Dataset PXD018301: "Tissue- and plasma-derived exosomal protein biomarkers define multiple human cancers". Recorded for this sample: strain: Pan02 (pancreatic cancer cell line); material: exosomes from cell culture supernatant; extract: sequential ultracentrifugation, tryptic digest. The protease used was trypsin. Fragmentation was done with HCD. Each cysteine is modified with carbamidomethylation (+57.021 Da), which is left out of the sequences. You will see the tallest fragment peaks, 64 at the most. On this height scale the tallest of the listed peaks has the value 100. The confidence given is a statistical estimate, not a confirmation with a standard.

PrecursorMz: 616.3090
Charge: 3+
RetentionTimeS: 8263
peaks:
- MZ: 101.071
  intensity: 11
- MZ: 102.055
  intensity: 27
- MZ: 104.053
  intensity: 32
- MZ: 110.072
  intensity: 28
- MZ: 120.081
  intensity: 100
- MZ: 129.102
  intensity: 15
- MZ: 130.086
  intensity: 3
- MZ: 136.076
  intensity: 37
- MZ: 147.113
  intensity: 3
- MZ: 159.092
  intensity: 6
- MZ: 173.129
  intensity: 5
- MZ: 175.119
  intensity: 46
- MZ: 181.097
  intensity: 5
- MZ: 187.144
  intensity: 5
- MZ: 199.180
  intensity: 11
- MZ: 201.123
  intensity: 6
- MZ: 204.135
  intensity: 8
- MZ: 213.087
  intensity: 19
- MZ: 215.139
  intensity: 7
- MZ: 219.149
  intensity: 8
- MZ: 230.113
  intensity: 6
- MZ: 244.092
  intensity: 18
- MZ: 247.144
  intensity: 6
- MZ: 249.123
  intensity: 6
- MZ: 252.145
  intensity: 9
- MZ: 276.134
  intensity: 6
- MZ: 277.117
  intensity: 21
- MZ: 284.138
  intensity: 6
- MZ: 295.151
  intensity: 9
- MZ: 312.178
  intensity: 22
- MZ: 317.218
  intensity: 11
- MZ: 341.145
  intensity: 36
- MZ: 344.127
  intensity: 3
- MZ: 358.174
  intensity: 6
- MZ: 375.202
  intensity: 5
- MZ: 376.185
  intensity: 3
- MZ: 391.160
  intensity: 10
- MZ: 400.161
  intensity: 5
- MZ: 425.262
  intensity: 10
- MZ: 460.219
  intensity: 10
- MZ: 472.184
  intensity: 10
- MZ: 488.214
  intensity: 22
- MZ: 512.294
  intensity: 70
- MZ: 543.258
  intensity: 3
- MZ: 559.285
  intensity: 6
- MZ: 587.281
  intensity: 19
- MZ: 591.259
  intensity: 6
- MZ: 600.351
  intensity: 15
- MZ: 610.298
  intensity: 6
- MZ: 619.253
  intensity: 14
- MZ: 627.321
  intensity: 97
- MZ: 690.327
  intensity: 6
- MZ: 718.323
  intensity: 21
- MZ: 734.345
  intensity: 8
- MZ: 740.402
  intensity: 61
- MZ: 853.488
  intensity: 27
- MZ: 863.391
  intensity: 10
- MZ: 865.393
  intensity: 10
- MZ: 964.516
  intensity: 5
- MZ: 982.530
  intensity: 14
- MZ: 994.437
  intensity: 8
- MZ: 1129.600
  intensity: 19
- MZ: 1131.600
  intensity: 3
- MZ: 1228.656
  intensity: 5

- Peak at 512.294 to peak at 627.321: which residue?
  A residue mass of 115.027, that of aspartate (D), matches the observed gap of 115.027.

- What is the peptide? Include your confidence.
  MPDQFVFELLDSLHR
Match confidence: near certain, 99%

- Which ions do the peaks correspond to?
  {"120.081": "imm. F", "627.321": "y5", "512.294": "y4", "740.402": "y6", "175.119": "y1", "341.145": "internal PDQ", "104.053": "imm. M", "110.072": "imm. H", "102.055": "imm. E", "853.488": "y7", "488.214": "internal PDQF", "312.178": "y2", "277.117": "internal FE", "718.323": "b6", "1129.600": "y9", "587.281": "internal PDQFV", "213.087": "internal PD", "244.092": "internal DQ", "619.253": "b5", "982.530": "y8", "101.071": "imm. Q", "472.184": "b4", "391.160": "internal DQF", "865.393": "b7", "425.262": "y3", "295.151": "y2-NH3", "994.437": "b8", "219.149": "internal FV-CO", "249.123": "internal FE-CO", "591.259": "a5", "358.174": "internal VFE-H2O", "247.144": "internal FV", "201.123": "internal SL", "276.134": "internal QF", "690.327": "a6", "1228.656": "y10", "375.202": "internal QFV", "173.129": "internal SL-CO", "964.516": "y8-H2O", "344.127": "b3", "376.185": "internal VFE"}

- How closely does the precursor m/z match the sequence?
  With a calculated m/z of 616.3101, the error comes to -1.7 ppm.

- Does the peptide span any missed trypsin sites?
  No, none.

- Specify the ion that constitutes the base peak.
  m/z 120.081 is due to imm. F, that is, the immonium ion of phenylalanine.